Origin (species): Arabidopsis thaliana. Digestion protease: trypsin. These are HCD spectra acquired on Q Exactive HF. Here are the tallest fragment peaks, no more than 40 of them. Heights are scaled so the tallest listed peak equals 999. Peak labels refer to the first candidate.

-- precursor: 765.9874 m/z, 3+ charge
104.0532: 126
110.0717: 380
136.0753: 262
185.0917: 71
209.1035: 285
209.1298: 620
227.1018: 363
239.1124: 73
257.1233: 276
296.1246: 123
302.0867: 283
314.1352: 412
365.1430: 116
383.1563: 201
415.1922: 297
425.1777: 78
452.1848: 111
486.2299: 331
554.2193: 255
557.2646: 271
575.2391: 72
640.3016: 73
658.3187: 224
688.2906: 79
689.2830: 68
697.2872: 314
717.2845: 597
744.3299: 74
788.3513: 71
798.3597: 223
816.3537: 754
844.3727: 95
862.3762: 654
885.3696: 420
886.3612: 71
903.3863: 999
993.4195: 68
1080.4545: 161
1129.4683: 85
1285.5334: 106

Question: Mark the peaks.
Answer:
257.1233  y2
415.1922  y4
486.2299  y5
557.2646  y6
658.3187  y7
862.3762  y9
993.4195  y10
1080.4545  y11
697.2872  y14 2+
209.1035  b2
425.1777  b4
554.2193  b5
717.2845  b6
816.3537  b7
903.3863  b8
1129.4683  b10
239.1124  y2-H2O
640.3016  y7-H2O
844.3727  y9-H2O
575.2391  y12-H2O 2+
688.2906  y14-H2O 2+
885.3696  b8-H2O
1285.5334  b12-H2O
185.0917  int(SP)
227.1018  int(PE)
296.1246  int(SPE-H2O)
314.1352  int(SPE)
104.0532  imm M
110.0717  imm H
136.0753  imm Y

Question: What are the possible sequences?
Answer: HASEEYVSPESSMGM(ox)TAASAHT
P(correct): 98%

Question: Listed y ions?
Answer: y2, y4, y5, y6, y7, y9, y10, y11 and y14.